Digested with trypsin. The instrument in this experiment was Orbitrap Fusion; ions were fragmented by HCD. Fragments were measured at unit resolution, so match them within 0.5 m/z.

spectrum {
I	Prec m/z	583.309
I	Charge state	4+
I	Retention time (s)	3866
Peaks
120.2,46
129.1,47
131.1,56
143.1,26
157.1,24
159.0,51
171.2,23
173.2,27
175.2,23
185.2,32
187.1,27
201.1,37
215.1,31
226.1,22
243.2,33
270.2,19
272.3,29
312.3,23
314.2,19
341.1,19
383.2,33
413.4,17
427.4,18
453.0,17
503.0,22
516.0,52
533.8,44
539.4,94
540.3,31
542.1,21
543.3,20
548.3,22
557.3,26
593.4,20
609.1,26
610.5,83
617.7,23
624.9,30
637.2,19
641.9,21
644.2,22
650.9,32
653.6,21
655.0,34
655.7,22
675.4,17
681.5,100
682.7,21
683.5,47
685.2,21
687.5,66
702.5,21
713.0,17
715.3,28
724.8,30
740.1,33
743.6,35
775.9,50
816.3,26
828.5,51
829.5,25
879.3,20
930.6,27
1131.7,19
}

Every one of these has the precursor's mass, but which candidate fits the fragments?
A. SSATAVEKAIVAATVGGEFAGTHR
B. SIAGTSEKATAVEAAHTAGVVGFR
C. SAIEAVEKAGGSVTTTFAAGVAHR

SAIEAVEKAGGSVTTTFAAGVAHR, candidate C. Ion types: b and y; matched: 10 for A, 7 for B and 18 for C.

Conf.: confident, 99%
Fragment assignments: y7 = 681.5 | y5 = 539.4 | y6 = 610.5 | a2 = 131.1 | y10^2 = 516.0 | b2 = 159.0 | y8 or b8 = 828.5 | imm. F = 120.2 | y3 = 383.2 | b14^2 = 650.9 | y5+i = 540.3 | b3 = 272.3 | y17^2 = 816.3 | y1 = 175.2 | y2 = 312.3 | y20^3 = 644.2 | b14-H2O^2 = 641.9 | y7+i = 682.7 | y6-NH3 = 593.4 | y11 = 1131.7